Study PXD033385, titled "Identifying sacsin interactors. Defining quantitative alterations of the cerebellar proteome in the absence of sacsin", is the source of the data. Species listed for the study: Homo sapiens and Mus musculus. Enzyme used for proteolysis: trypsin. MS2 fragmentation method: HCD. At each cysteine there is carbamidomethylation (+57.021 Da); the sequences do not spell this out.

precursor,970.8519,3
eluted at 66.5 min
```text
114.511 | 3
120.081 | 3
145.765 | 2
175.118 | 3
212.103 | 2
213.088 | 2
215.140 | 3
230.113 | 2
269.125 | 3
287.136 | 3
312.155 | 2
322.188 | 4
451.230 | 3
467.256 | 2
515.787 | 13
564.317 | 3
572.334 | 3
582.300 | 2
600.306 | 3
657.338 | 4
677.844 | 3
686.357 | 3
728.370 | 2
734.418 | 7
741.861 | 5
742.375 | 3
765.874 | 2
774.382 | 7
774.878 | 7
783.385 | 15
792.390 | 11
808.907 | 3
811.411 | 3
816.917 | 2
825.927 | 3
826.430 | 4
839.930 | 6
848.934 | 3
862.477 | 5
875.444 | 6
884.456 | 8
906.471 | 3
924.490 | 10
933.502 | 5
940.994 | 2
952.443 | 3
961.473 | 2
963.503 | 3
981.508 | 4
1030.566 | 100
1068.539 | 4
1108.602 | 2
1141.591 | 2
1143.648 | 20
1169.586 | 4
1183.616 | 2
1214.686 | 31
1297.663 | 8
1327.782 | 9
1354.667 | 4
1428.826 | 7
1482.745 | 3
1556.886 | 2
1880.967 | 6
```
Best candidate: Q(+0.98)TVNRGPGLGSTQGQTIALPAQGLIEFR (confidence 65%); alternatively QTVN(+0.98)RGPGLGSTQGQTIALPAQGLIEFR (confidence 30%)
Measured neutral mass: 2909.534 Da
Marked peaks for the leading candidate: y1 (175.12) | y2 (322.19) | y3 (451.23) | y4 (564.32) | y6 (734.42) | y7 (862.48) | y8 (933.50) | y8^2 (467.26) | y9 (1030.57) | y9^2 (515.79) | y10 (1143.65) | y10^2 (572.33) | y11 (1214.69) | y12 (1327.78) | y13 (1428.83) | y14 (1556.89) | b5 (600.31) | b6 (657.34) | b8 (811.41) | b9 (924.49) | b10 (981.51) | b11 (1068.54) | b12 (1169.59) | b13 (1297.66) | b14 (1354.67) | b14^2 (677.84) | b15 (1482.75) | b15^2 (741.86) | b16^2 (792.39) | b17^2 (848.93) | b18^2 (884.46) | b19 (1880.97) | b19^2 (940.99) | b2-H2O (213.09) | b3-H2O (312.16) | b5-H2O (582.30) | b9-H2O (906.47) | b10-H2O (963.50) | b16-H2O^2 (783.39) | b17-H2O^2 (839.93) | b18-H2O^2 (875.44) | a12 (1141.59) | int. GPG (212.10) | int. TI (215.14) | int. TQ (230.11) | int. TQG-H2O (269.13) | int. TQG (287.14) | F immonium (120.08)